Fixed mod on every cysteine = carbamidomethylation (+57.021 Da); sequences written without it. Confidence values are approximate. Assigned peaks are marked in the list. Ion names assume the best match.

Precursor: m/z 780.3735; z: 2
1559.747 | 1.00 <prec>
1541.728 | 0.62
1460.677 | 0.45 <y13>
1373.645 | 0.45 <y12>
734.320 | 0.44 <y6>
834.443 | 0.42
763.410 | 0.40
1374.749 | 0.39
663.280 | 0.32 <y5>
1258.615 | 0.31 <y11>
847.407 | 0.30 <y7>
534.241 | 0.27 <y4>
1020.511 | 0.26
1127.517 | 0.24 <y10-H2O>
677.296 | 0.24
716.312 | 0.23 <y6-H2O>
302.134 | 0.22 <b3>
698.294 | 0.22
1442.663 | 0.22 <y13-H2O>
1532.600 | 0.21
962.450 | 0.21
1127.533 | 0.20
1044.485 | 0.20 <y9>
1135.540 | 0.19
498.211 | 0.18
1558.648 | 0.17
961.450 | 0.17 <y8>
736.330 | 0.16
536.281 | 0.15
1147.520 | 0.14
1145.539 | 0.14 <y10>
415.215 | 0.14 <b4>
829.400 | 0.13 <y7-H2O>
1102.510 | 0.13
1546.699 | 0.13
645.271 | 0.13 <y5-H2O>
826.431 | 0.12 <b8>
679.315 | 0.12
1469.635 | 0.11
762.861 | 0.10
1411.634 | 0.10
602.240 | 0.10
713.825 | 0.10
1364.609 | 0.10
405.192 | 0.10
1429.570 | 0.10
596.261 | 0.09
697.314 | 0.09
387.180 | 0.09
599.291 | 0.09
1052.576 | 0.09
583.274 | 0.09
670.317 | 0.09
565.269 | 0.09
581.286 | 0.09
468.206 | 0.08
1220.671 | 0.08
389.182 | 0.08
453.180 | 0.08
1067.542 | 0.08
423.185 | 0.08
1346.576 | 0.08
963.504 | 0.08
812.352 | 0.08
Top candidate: VSDLTT[Dehydrated]NLAEEEEK
Match probability: 0.85
Chemical formula: C65H106N16O28
Calculated monoisotopic mass: 1558.7362 Da
Mass error: -2.4 ppm
Bond coverage: 10 of 13
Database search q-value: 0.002
Order not fixed by the main ion series: E11-K14

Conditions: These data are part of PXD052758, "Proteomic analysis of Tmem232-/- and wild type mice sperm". Biological source: Mus musculus. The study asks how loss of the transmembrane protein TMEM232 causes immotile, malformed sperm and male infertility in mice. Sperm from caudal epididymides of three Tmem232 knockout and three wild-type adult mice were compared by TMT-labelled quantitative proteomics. Sample conditions: material: sperm from caudal epididymis; time: 8 weeks old; multiplexed genotypes: Tmem232 knockout and wild type. Digested with trypsin. Note that the instrument was timsTOF Pro. Processing: isotope clusters collapsed and converted to charge 1; other peaks left as measured.